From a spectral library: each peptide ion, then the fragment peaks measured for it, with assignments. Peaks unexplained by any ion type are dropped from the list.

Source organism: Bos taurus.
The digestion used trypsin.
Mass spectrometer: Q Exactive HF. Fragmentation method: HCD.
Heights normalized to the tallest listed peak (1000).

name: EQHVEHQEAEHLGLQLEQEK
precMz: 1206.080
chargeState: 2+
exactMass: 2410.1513
m/z  Intensity  ion
110.071  107  imm(H)
377.155  150  b3-H2O
395.167  378  b3
404.213  150  y3
476.223  96  b4-H2O
494.233  211  b4
533.254  149  y4
605.270  96  b5-H2O
623.275  187  b5
646.337  214  y5
760.339  173  b6
774.396  139  y6
944.504  329  y8
1004.475  164  b17^2
1017.440  99  b8
1057.585  174  y9
1068.511  149  b18^2
1077.539  190  y18^2
1133.034  178  b19^2
1194.645  201  y10
1197.085  599  precursor-H2O^2
1197.584  1000  precursor-NH3^2
1217.508  171  b10
1354.573  177  b11
1394.731  122  y12
1467.656  169  b12
1523.758  107  y13
1637.768  89  b14
1651.824  99  y14
1788.889  231  y15
1917.922  162  y16
$$$$
Reliability: 99%

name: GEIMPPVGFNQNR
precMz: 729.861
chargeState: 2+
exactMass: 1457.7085
m/z  Intensity  ion
159.075  29  a2
169.134  59  internal PV-CO
175.119  35  y1
187.071  220  b2
197.128  30  internal PV
272.161  68  a3
294.182  30  internal PPV
300.155  389  b3
466.240  166  y8^2
506.256  15  y9-NH3^2
514.766  805  y9^2
531.263  27  y4
678.326  26  y5
735.351  188  y6
834.420  76  y7
914.454  20  y8-NH3
931.473  332  y8
1011.500  91  y9-NH3
1028.524  1000  y9
1159.563  79  y10
$$$$
Reliability: 99%

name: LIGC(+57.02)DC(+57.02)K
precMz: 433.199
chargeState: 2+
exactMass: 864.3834
m/z  Intensity  ion
129.102  354  y1-H2O
130.086  136  y1-NH3
147.113  299  y1
199.180  769  a2
307.144  412  y2
422.169  124  y3
639.220  1000  y5
752.306  195  y6
$$$$
Reliability: 99%

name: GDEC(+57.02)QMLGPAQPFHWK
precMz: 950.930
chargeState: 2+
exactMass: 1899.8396
m/z  Intensity  ion
110.071  92  imm(H)
129.102  80  y1-H2O
147.112  85  y1
272.071  99  internal EC(+57.02)-H2O
289.096  196  internal C(+57.02)Q
290.082  85  internal EC(+57.02)
302.096  77  b3
333.190  128  y2
382.183  71  internal PFH
462.131  95  b4
470.248  205  y3
714.369  635  y5
721.232  129  b6
825.409  135  y6-NH3
1010.516  402  y8
1067.536  1000  y9
1180.629  425  y10
1311.646  286  y11
$$$$
Reliability: 99%

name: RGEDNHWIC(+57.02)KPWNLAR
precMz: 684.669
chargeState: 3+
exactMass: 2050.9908
m/z  Intensity  ion
110.071  345  imm(H)
159.092  628  imm(W)
175.119  345  y1
289.131  189  internal C(+57.02)K
355.154  366  b6^2
448.192  364  b7^2
458.198  203  b4
572.240  244  b5
681.308  151  a6
709.297  796  b6
756.411  1000  y6
884.503  172  y7
1008.453  175  b8
1044.536  594  y8
1157.620  341  y9
$$$$
Reliability: 99%